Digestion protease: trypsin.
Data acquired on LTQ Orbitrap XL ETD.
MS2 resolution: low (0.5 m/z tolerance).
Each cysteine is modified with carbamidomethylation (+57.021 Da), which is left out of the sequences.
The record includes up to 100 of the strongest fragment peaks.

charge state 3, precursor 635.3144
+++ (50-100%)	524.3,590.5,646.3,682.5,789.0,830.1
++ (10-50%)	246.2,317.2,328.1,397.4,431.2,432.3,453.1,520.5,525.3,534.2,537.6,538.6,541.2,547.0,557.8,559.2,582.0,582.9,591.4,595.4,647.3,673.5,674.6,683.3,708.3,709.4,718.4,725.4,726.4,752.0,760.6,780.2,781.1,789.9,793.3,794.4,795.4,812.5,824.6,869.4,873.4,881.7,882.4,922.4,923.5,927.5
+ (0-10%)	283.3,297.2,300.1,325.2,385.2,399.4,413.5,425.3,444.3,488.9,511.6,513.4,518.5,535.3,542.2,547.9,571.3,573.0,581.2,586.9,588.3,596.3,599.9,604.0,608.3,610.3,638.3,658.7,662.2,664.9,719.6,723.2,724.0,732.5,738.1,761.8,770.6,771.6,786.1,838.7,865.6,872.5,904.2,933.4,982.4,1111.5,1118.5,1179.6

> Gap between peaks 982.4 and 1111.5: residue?
Spacing 129.1 -> glutamate (E), residue mass 129.0.

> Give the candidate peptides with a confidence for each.
AANAGGVAISGLEM(ox)SQNAAR
Confidence: 0.99

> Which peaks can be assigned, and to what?
246.2 → y2
317.2 → y3
431.2 → y4
559.2 → y5
646.3 → y6
793.3 → y7
922.4 → y8
518.5 → y9++
547.0 → y10++
1179.6 → y11
590.5 → y11++
682.5 → y13++
760.6 → y15++
789.0 → y16++
824.6 → y17++
881.7 → y18++
328.1 → b4
385.2 → b5
541.2 → b7
725.4 → b9
812.5 → b10
869.4 → b11
982.4 → b12
1111.5 → b13
673.5 → b15++
794.4 → b17++
830.1 → b18++
865.6 → b19++
872.5 → y18-H2O++
524.3 → b7-NH3
708.3 → b9-NH3
300.1 → y3-NH3 or a4
432.3 → y4 isotope
525.3 → b7-NH3 isotope
647.3 → y6 isotope
709.4 → b9-NH3 isotope